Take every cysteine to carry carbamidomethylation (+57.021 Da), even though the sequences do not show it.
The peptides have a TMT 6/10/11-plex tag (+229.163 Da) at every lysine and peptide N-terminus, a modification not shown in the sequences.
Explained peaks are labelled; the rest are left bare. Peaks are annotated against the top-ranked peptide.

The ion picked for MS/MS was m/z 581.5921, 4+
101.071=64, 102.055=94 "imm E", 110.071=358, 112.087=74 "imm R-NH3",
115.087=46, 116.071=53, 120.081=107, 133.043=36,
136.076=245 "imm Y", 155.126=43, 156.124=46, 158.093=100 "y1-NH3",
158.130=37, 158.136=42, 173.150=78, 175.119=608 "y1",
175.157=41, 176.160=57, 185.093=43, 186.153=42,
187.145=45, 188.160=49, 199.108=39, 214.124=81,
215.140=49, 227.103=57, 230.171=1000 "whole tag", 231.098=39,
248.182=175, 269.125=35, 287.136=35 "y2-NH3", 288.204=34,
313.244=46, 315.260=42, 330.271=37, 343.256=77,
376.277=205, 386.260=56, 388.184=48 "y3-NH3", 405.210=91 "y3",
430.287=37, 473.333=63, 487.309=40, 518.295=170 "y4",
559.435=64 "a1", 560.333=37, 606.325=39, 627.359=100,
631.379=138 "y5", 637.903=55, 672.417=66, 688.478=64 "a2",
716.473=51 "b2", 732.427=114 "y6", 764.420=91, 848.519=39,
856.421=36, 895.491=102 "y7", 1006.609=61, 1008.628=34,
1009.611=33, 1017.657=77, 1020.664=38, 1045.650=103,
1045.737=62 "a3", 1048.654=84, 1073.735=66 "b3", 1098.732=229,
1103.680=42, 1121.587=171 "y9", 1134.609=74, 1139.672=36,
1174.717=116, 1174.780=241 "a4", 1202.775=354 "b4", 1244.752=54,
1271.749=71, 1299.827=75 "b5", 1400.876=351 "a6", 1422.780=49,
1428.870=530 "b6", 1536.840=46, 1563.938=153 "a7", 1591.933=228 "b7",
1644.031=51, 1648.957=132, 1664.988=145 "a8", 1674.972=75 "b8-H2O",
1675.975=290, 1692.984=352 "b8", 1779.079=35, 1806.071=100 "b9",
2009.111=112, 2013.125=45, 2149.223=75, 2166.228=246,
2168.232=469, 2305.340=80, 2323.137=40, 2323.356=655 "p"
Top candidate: KEKEPEYTLLTER
Confidence: 99%
Alternatives: none
Modified residues: only the fixed ones | Formula: C96[13C]12H178N21[15N]3O31 | Theoretical neutral mass: 2322.3403 Da | Precursor mass error: -0.5 ppm | Matched intensity: 54% | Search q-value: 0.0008 | Protein match: Double-stranded RNA-binding protein Staufen homolog 1 (STAU1, O95793) | Protein positions: 299-311 | Taxon: Homo sapiens | Residues whose order the peaks leave open: K1-E2, T11-E12

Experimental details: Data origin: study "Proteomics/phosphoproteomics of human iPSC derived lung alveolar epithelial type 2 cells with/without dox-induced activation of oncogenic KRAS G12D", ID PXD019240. Derived from Homo sapiens. The proteins underwent trypsin digestion. Acquisition was done on Q Exactive HF-X. Multiply charged fragments may be listed at their singly charged m/z, since the data were charge-deconvoluted.